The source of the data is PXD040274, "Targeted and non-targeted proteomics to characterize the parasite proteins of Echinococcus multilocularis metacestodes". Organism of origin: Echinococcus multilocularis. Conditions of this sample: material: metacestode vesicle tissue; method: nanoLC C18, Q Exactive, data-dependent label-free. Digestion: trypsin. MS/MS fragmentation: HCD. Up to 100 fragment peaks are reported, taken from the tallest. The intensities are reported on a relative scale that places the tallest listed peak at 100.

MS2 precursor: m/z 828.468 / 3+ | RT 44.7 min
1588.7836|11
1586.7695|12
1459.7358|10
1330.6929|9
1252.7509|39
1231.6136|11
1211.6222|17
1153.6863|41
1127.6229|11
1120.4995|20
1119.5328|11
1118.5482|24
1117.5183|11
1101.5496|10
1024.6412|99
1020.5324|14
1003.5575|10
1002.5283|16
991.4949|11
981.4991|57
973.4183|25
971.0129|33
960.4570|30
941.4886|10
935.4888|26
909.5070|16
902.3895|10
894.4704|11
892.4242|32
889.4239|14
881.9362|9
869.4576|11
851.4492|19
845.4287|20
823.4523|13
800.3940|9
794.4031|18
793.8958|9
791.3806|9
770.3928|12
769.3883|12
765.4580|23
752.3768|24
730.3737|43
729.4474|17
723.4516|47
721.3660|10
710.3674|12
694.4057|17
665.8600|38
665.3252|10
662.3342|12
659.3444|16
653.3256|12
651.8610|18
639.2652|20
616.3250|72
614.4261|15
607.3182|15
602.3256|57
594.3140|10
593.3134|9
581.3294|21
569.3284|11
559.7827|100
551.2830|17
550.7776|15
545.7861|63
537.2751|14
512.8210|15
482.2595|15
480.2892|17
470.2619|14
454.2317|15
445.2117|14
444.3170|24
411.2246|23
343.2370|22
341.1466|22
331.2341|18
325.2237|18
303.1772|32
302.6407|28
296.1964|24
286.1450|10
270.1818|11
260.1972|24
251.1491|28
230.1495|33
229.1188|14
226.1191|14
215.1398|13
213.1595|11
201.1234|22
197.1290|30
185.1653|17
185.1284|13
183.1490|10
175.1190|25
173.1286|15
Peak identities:
260.20  y2
331.23  y3
444.32  y4
614.43  y6
729.45  y7
1024.64  y10
512.82  y10(2+)
1153.69  y11
1252.75  y12
1127.62  y21(2+)
230.15  b2
343.24  b3
480.29  b4
981.50  b9
1118.55  b10
559.78  b10(2+)
616.33  b11(2+)
1330.69  b12
665.86  b12(2+)
1459.74  b13
730.37  b13(2+)
935.49  b17(2+)
971.01  b18(2+)
1020.53  b19(2+)
325.22  b3-18
665.33  b6-17
1101.55  b10-17
550.78  b10-18(2+)
607.32  b11-18(2+)
721.37  b13-18(2+)
770.39  b14-17(2+)
869.46  b16-17(2+)
185.13  int LA
185.17  int LV-28
197.13  int PV
201.12  int DL-28
213.16  int LV
229.12  int DL
251.15  int LH
296.20  int PVV
411.22  int PVVD
482.26  int PVVDA
581.33  int PVVDAV
551.28  b10-18(2+)+i
Matches:
1. TKLHSDLADHLVEPVVDAVLAIK, 0.99
Cleavages seen: 14 of 22; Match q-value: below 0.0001